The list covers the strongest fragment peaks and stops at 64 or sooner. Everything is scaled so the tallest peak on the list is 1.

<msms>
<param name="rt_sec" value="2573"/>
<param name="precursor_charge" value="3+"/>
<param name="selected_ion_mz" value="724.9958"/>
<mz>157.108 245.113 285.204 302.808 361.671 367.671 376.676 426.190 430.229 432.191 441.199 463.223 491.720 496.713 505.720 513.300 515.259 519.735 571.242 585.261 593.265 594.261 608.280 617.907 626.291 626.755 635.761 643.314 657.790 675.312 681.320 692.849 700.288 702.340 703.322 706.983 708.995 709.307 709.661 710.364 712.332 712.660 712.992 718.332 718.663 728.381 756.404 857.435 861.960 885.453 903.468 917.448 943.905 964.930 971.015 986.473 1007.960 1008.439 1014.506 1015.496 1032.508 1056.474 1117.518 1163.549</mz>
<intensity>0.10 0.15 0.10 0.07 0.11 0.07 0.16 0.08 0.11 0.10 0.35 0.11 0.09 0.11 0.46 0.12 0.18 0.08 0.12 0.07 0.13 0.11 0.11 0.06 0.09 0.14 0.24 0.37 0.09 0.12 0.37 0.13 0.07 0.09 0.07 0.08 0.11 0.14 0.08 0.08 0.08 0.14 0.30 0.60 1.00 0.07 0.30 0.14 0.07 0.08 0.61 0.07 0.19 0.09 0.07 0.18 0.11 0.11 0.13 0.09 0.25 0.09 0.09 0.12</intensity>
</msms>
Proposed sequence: RKPMSQEEMEFIQRGGPE + an aluminium ion in place of three protons (+23.958 Da) (site open)
Confidence: fairly confident, 90%
Could also be: n/a
Fragment ions: 903.47 = y(8) | 643.31 = y(6) | 756.40 = y(7) | 635.76 = b(10)++ | 986.47 = b(8) | 515.26 = y(5) | 245.11 = y(2) | 626.76 = b(10)-H2O++ | 857.44 = b(7) | 709.31 = b(11)++ | 513.30 = b(4) | 594.26 = y(10)++ | 285.20 = b(2) | 1056.47 = y(9) | 1117.52 = b(9) | 626.29 = y(6)-NH3 | 964.93 = b(16)++ | 519.74 = y(9)-H2O++ | 885.45 = y(8)-H2O | 728.38 = b(6) | 700.29 = b(11)-H2O++ | 585.26 = y(10)-H2O++

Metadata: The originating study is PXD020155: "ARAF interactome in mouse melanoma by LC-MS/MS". Taxonomy: Mus musculus. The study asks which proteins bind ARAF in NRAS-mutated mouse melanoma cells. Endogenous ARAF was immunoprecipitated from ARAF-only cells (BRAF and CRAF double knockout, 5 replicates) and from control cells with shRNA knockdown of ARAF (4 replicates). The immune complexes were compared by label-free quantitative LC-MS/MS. Sample details: strain: NRAS-mutated mouse melanoma cells; material: cultured melanoma cells; medium: HAM F-12 with 10% fetal bovine serum; extract: anti-ARAF immunoprecipitation, on-bead tryptic digest. The protein sample was treated with trypsin for digestion. Peptides were fragmented with HCD and the spectra were recorded on Q Exactive HF-X.